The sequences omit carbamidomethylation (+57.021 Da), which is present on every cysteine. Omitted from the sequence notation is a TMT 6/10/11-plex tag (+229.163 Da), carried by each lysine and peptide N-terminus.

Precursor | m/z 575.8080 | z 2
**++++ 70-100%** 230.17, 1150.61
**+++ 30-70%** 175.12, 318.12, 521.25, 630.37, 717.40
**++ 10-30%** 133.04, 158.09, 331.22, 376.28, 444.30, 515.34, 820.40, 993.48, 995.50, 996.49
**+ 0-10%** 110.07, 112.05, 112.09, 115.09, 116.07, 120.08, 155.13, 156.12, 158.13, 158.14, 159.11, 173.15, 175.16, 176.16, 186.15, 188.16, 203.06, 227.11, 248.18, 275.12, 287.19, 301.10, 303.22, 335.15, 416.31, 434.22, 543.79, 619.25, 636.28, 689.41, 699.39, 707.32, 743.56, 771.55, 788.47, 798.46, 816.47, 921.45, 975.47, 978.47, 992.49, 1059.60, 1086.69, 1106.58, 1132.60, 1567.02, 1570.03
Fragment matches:
ion	m/z
y1	175.12
y2	335.15
y3	434.22
y4	521.25
y5	636.28
y6	707.32
y7	820.40
b1	331.22
b2	444.30
b3	515.34
b4	630.37
b5	717.40
b6	816.47
y1-NH3	158.09
y2-NH3	318.12
y5-NH3	619.25
b5-H2O	699.39
b6-H2O	798.46
a1	303.22
a2	416.31
a5	689.41
a6	788.47
p	1150.61
R-NH3 immonium	112.09
C(cam) immonium	133.04
tag ion	230.17
Candidate: TLADSVCR (firm, 99%)
Calculated mass: 1149.6015 Da
Precursor error: -0.0 ppm
Share of listed intensity explained: 70%
Bonds covered: 7 of 7
Observed mass: 1149.601 Da
Residues the ladder does not order: none

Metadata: Taxon: Homo sapiens. Conditions of this sample: strain: iPSC line with NKX2-1 GFP and SFTPC tdTomato reporters; material: iPSC-derived alveolar epithelial type 2 cells; genotype: doxycycline-inducible KRAS G12D in AAVS1; extract: whole proteome; tmt mix: doxycycline vs vehicle. Protease for the digest: trypsin. The instrument was Q Exactive HF-X. These are deconvoluted peaks, so an ion of higher charge, the precursor included, can appear at its 1+ m/z.